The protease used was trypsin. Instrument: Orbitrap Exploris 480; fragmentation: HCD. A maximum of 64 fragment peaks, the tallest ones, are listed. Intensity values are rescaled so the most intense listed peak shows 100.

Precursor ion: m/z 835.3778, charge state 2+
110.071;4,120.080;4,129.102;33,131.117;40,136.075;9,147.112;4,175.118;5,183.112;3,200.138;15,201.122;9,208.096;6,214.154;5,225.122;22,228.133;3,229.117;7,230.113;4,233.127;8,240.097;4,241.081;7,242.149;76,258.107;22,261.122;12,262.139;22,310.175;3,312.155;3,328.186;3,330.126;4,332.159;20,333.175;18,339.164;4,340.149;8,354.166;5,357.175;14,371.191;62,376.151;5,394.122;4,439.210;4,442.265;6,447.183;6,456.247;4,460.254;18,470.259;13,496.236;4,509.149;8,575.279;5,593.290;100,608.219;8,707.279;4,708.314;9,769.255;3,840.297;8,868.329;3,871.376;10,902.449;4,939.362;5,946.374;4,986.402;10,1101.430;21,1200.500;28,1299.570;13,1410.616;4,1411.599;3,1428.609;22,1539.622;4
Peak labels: 136.075 -> imm(Y) | 200.138 -> AK internal | 201.122 -> EV-28 internal | 214.154 -> a2 | 225.122 -> b2-17 | 229.117 -> EV internal | 230.113 -> QE-28 internal | 233.127 -> PY-28 internal | 240.097 -> QE-18 internal | 242.149 -> b2 | 258.107 -> QE internal | 261.122 -> PY internal | 262.139 -> y2 | 310.175 -> EVV-18 internal | 328.186 -> EVV internal | 330.126 -> VDD internal | 332.159 -> PYA internal | 333.175 -> y3 | 339.164 -> QEV-18 internal | 354.166 -> b3-17 | 357.175 -> QEV internal | 371.191 -> b3 | 376.151 -> YDP internal | 394.122 -> DDY internal | 442.265 -> a4 | 447.183 -> DPYA internal | 460.254 -> PYAK internal | 470.259 -> b4 | 496.236 -> y4 | 509.149 -> DDYD internal | 575.279 -> y5-18 | 593.290 -> y5 | 708.314 -> y6 | 871.376 -> y7 | 986.402 -> y8 | 1101.430 -> y9 | 1200.500 -> y10 | 1299.570 -> y11 | 1428.609 -> y12
Suggested sequence: IQEVVDDYDPYAKD
Estimated confidence: 99%
Mods: none; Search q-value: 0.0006; Observed mass: 1668.741 Da